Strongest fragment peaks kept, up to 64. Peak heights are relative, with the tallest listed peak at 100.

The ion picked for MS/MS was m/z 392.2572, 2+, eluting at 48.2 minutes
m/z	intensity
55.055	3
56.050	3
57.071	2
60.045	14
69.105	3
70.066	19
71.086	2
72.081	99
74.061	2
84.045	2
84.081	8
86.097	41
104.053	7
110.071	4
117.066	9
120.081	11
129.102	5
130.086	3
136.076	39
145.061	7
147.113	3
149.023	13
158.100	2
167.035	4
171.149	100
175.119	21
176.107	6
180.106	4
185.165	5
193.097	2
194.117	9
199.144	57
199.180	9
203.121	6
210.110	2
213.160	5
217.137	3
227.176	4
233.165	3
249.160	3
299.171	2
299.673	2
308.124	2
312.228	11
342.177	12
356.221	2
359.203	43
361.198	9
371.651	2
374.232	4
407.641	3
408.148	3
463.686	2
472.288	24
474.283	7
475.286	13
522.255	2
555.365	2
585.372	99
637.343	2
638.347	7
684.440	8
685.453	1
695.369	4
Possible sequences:
- VVLLPSR | near certain, 98%
Modifications: none
Molecular formula: C36H66N10O9
Precursor error: -2.0 ppm
Matched intensity: 71%
Backbone bonds with an ion: 5 of 6
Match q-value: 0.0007
Observed mass: 782.500 Da
Matched peaks: S immonium 60.045, P immonium 70.066, V immonium 72.081, L/I immonium 86.097, a2 171.149, y1 175.119, internal VL-CO 185.165, b2 199.144, internal LL-CO 199.180, internal VL 213.160, internal LL 227.176, b3 312.228, y3-NH3 342.177, y3 359.203, y4 472.288, y5 585.372, y6 684.440

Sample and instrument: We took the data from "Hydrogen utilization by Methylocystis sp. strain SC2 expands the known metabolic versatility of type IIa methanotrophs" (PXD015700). Biological source: Methylocystis hydrogenophila. Sample conditions: strain: SC2; material: cells. Digested with trypsin. Acquired on Q Exactive.